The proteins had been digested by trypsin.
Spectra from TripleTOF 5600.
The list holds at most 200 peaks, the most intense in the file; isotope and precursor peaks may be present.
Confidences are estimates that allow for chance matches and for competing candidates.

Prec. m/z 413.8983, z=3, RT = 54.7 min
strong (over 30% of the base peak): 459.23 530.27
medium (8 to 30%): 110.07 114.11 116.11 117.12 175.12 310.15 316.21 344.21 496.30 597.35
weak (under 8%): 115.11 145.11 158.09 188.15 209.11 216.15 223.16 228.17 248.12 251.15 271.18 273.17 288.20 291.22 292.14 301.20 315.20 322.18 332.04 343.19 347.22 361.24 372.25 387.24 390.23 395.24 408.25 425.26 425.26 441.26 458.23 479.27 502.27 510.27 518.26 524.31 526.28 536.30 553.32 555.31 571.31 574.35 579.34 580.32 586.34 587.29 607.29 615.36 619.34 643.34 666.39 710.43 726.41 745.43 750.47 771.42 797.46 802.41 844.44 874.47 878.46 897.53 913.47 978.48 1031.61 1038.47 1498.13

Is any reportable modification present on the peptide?
Yes, the peptide has an iTRAQ 4-plex tag on the N-terminus.

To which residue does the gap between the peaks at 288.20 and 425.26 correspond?
The difference is 137.06, which corresponds to histidine (H), residue mass 137.06.

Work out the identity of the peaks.
175.12 is y1; 288.20 is y2; 425.26 is y3; 496.30 is y4; 597.35 is y5; 710.43 is y6; 216.15 is b1; 344.21 is b3; 459.23 is b4; 530.27 is b5; 643.34 is b6; 158.09 is y1-NH3; 271.18 is y2-NH3; 479.27 is y4-NH3; 579.34 is y5-H2O; 580.32 is y5-NH3; 188.15 is a1; 316.21 is a3; 502.27 is a5; 615.36 is a6; 209.11 is int AH; 223.16 is int HL-CO; 251.15 is int HL; 310.15 is int TAH; 322.18 is int AHL; 110.07 is Imm-H; 145.11 is cleaved tag; 114.11 is reporter ion; 115.11 is reporter ion; 116.11 is reporter ion; 117.12 is reporter ion

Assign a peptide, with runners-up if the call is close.
1. (+144.10)-AGADAITAHLR, very strong

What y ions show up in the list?
y1, y2, y3, y4, y5 and y6.

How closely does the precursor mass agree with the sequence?
Calculated m/z: 413.9024; error: -9.9 ppm.